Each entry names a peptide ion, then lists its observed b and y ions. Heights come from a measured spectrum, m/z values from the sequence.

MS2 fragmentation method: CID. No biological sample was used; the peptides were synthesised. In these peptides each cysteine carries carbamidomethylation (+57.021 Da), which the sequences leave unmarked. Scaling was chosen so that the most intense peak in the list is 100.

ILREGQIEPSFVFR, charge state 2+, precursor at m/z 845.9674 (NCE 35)
peak_mz: 322.187 | rel_int: 5 | assignment: y2
peak_mz: 383.277 | rel_int: 12 | assignment: b3
peak_mz: 421.256 | rel_int: 2 | assignment: y3
peak_mz: 441.229 | rel_int: 1 | assignment: y7 2+
peak_mz: 470.267 | rel_int: 3 | assignment: b8 2+
peak_mz: 512.319 | rel_int: 7 | assignment: b4
peak_mz: 562.309 | rel_int: 2 | assignment: b10 2+
peak_mz: 568.324 | rel_int: 8 | assignment: y4
peak_mz: 569.341 | rel_int: 6 | assignment: b5
peak_mz: 590.311 | rel_int: 1 | assignment: y10 2+
peak_mz: 655.356 | rel_int: 5 | assignment: y5
peak_mz: 685.377 | rel_int: 5 | assignment: b12 2+
peak_mz: 697.399 | rel_int: 8 | assignment: b6
peak_mz: 752.409 | rel_int: 100 | assignment: y6
peak_mz: 789.425 | rel_int: 3 | assignment: y13 2+
peak_mz: 810.483 | rel_int: 12 | assignment: b7
peak_mz: 881.452 | rel_int: 14 | assignment: y7
peak_mz: 939.526 | rel_int: 77 | assignment: b8
peak_mz: 994.536 | rel_int: 12 | assignment: y8
peak_mz: 1036.579 | rel_int: 1 | assignment: b9
peak_mz: 1122.594 | rel_int: 4 | assignment: y9
peak_mz: 1123.611 | rel_int: 14 | assignment: b10
peak_mz: 1179.616 | rel_int: 34 | assignment: y10
peak_mz: 1270.679 | rel_int: 6 | assignment: b11
peak_mz: 1308.658 | rel_int: 6 | assignment: y11
peak_mz: 1369.747 | rel_int: 5 | assignment: b12
peak_mz: 1516.816 | rel_int: 2 | assignment: b13

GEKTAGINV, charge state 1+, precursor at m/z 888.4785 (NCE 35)
peak_mz: 315.166 | rel_int: 7 | assignment: b3
peak_mz: 345.213 | rel_int: 1 | assignment: y3
peak_mz: 402.235 | rel_int: 1 | assignment: y4
peak_mz: 416.214 | rel_int: 7 | assignment: b4
peak_mz: 473.272 | rel_int: 3 | assignment: y5
peak_mz: 487.251 | rel_int: 16 | assignment: b5
peak_mz: 544.273 | rel_int: 8 | assignment: b6
peak_mz: 574.320 | rel_int: 11 | assignment: y6
peak_mz: 657.357 | rel_int: 100 | assignment: b7
peak_mz: 702.414 | rel_int: 21 | assignment: y7
peak_mz: 771.400 | rel_int: 34 | assignment: b8
peak_mz: 831.457 | rel_int: 1 | assignment: y8

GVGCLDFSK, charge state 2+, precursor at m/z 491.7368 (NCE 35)
peak_mz: 147.113 | rel_int: 1 | assignment: y1
peak_mz: 157.097 | rel_int: 14 | assignment: b2
peak_mz: 214.119 | rel_int: 3 | assignment: b3
peak_mz: 234.145 | rel_int: 6 | assignment: y2
peak_mz: 305.166 | rel_int: 1 | assignment: y5 2+
peak_mz: 374.149 | rel_int: 7 | assignment: b4
peak_mz: 381.213 | rel_int: 11 | assignment: y3
peak_mz: 385.181 | rel_int: 3 | assignment: y6 2+
peak_mz: 413.692 | rel_int: 39 | assignment: y7 2+
peak_mz: 463.226 | rel_int: 4 | assignment: y8 2+
peak_mz: 496.240 | rel_int: 8 | assignment: y4
peak_mz: 602.260 | rel_int: 6 | assignment: b6
peak_mz: 609.324 | rel_int: 27 | assignment: y5
peak_mz: 749.329 | rel_int: 5 | assignment: b7
peak_mz: 769.355 | rel_int: 10 | assignment: y6
peak_mz: 826.376 | rel_int: 100 | assignment: y7
peak_mz: 836.361 | rel_int: 4 | assignment: b8
peak_mz: 925.445 | rel_int: 1 | assignment: y8

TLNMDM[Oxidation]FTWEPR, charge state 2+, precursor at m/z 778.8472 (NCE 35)
peak_mz: 272.172 | rel_int: 57 | assignment: y2
peak_mz: 329.182 | rel_int: 7 | assignment: b3
peak_mz: 401.214 | rel_int: 49 | assignment: y3
peak_mz: 418.208 | rel_int: 1 | assignment: y6 2+
peak_mz: 460.222 | rel_int: 4 | assignment: b4
peak_mz: 491.726 | rel_int: 1 | assignment: y7 2+
peak_mz: 549.240 | rel_int: 1 | assignment: y8 2+
peak_mz: 575.249 | rel_int: 9 | assignment: b5
peak_mz: 587.294 | rel_int: 40 | assignment: y4
peak_mz: 614.760 | rel_int: 5 | assignment: y9 2+
peak_mz: 671.781 | rel_int: 100 | assignment: y10 2+
peak_mz: 688.341 | rel_int: 36 | assignment: y5
peak_mz: 722.285 | rel_int: 10 | assignment: b6
peak_mz: 728.323 | rel_int: 4 | assignment: y11 2+
peak_mz: 835.410 | rel_int: 25 | assignment: y6
peak_mz: 869.353 | rel_int: 9 | assignment: b7
peak_mz: 970.401 | rel_int: 11 | assignment: b8
peak_mz: 982.445 | rel_int: 22 | assignment: y7
peak_mz: 1097.472 | rel_int: 41 | assignment: y8
peak_mz: 1156.480 | rel_int: 27 | assignment: b9
peak_mz: 1228.513 | rel_int: 20 | assignment: y9
peak_mz: 1285.523 | rel_int: 30 | assignment: b10
peak_mz: 1342.555 | rel_int: 29 | assignment: y10
peak_mz: 1382.576 | rel_int: 2 | assignment: b11
peak_mz: 1455.640 | rel_int: 1 | assignment: y11

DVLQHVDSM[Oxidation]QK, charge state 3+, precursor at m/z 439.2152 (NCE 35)
peak_mz: 138.089 | rel_int: 1 | assignment: y2 2+
peak_mz: 147.113 | rel_int: 1 | assignment: y1
peak_mz: 215.103 | rel_int: 16 | assignment: b2
peak_mz: 255.123 | rel_int: 1 | assignment: y4 2+
peak_mz: 275.171 | rel_int: 1 | assignment: y2
peak_mz: 297.156 | rel_int: 1 | assignment: b5 2+
peak_mz: 312.637 | rel_int: 1 | assignment: y5 2+
peak_mz: 328.187 | rel_int: 3 | assignment: b3
peak_mz: 362.171 | rel_int: 2 | assignment: y6 2+
peak_mz: 404.203 | rel_int: 2 | assignment: b7 2+
peak_mz: 422.207 | rel_int: 8 | assignment: y3
peak_mz: 430.700 | rel_int: 21 | assignment: y7 2+
peak_mz: 447.719 | rel_int: 1 | assignment: b8 2+
peak_mz: 494.729 | rel_int: 20 | assignment: y8 2+
peak_mz: 509.239 | rel_int: 2 | assignment: y4
peak_mz: 551.271 | rel_int: 100 | assignment: y9 2+
peak_mz: 585.266 | rel_int: 11 | assignment: b10 2+
peak_mz: 593.304 | rel_int: 3 | assignment: b5
peak_mz: 600.806 | rel_int: 1 | assignment: y10 2+
peak_mz: 624.266 | rel_int: 1 | assignment: y5
peak_mz: 692.373 | rel_int: 1 | assignment: b6
peak_mz: 723.334 | rel_int: 1 | assignment: y6
peak_mz: 807.400 | rel_int: 1 | assignment: b7
peak_mz: 860.393 | rel_int: 1 | assignment: y7

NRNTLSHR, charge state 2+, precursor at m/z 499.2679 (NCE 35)
peak_mz: 175.119 | rel_int: 28 | assignment: y1
peak_mz: 300.167 | rel_int: 3 | assignment: b5 2+
peak_mz: 307.174 | rel_int: 4 | assignment: y5 2+
peak_mz: 312.178 | rel_int: 36 | assignment: y2
peak_mz: 364.196 | rel_int: 100 | assignment: y6 2+
peak_mz: 385.194 | rel_int: 72 | assignment: b3
peak_mz: 399.210 | rel_int: 14 | assignment: y3
peak_mz: 412.212 | rel_int: 28 | assignment: b7 2+
peak_mz: 442.246 | rel_int: 64 | assignment: y7 2+
peak_mz: 512.294 | rel_int: 5 | assignment: y4
peak_mz: 599.326 | rel_int: 12 | assignment: b5
peak_mz: 613.342 | rel_int: 2 | assignment: y5
peak_mz: 686.358 | rel_int: 32 | assignment: b6
peak_mz: 823.417 | rel_int: 10 | assignment: b7
peak_mz: 883.486 | rel_int: 15 | assignment: y7

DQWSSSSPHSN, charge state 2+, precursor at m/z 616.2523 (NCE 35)
peak_mz: 220.093 | rel_int: 1 | assignment: y2
peak_mz: 244.093 | rel_int: 40 | assignment: b2
peak_mz: 271.122 | rel_int: 1 | assignment: y5 2+
peak_mz: 357.152 | rel_int: 11 | assignment: y3
peak_mz: 358.154 | rel_int: 2 | assignment: y7 2+
peak_mz: 430.172 | rel_int: 34 | assignment: b3
peak_mz: 454.204 | rel_int: 54 | assignment: y4
peak_mz: 494.710 | rel_int: 16 | assignment: y9 2+
peak_mz: 517.204 | rel_int: 36 | assignment: b4
peak_mz: 541.237 | rel_int: 100 | assignment: y5
peak_mz: 558.739 | rel_int: 9 | assignment: y10 2+
peak_mz: 604.236 | rel_int: 3 | assignment: b5
peak_mz: 628.269 | rel_int: 38 | assignment: y6
peak_mz: 691.268 | rel_int: 25 | assignment: b6
peak_mz: 715.301 | rel_int: 52 | assignment: y7
peak_mz: 778.300 | rel_int: 17 | assignment: b7
peak_mz: 802.333 | rel_int: 85 | assignment: y8
peak_mz: 875.353 | rel_int: 1 | assignment: b8
peak_mz: 988.412 | rel_int: 100 | assignment: y9
peak_mz: 1012.412 | rel_int: 3 | assignment: b9
peak_mz: 1099.444 | rel_int: 2 | assignment: b10

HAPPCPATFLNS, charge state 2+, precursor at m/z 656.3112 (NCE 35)
peak_mz: 209.103 | rel_int: 3 | assignment: b2
peak_mz: 220.093 | rel_int: 7 | assignment: y2
peak_mz: 306.156 | rel_int: 1 | assignment: b3
peak_mz: 333.177 | rel_int: 5 | assignment: y3
peak_mz: 366.168 | rel_int: 1 | assignment: b7 2+
peak_mz: 403.209 | rel_int: 1 | assignment: b4
peak_mz: 416.692 | rel_int: 1 | assignment: b8 2+
peak_mz: 480.245 | rel_int: 15 | assignment: y4
peak_mz: 490.226 | rel_int: 7 | assignment: b9 2+
peak_mz: 546.768 | rel_int: 46 | assignment: b10 2+
peak_mz: 563.240 | rel_int: 27 | assignment: b5
peak_mz: 581.293 | rel_int: 13 | assignment: y5
peak_mz: 603.790 | rel_int: 100 | assignment: b11 2+
peak_mz: 660.292 | rel_int: 1 | assignment: b6
peak_mz: 731.329 | rel_int: 17 | assignment: b7
peak_mz: 749.383 | rel_int: 21 | assignment: y7
peak_mz: 832.377 | rel_int: 33 | assignment: b8
peak_mz: 909.413 | rel_int: 1 | assignment: y8
peak_mz: 979.445 | rel_int: 26 | assignment: b9
peak_mz: 1006.466 | rel_int: 1 | assignment: y9
peak_mz: 1092.530 | rel_int: 41 | assignment: b10
peak_mz: 1103.519 | rel_int: 5 | assignment: y10
peak_mz: 1174.556 | rel_int: 1 | assignment: y11
peak_mz: 1206.572 | rel_int: 1 | assignment: b11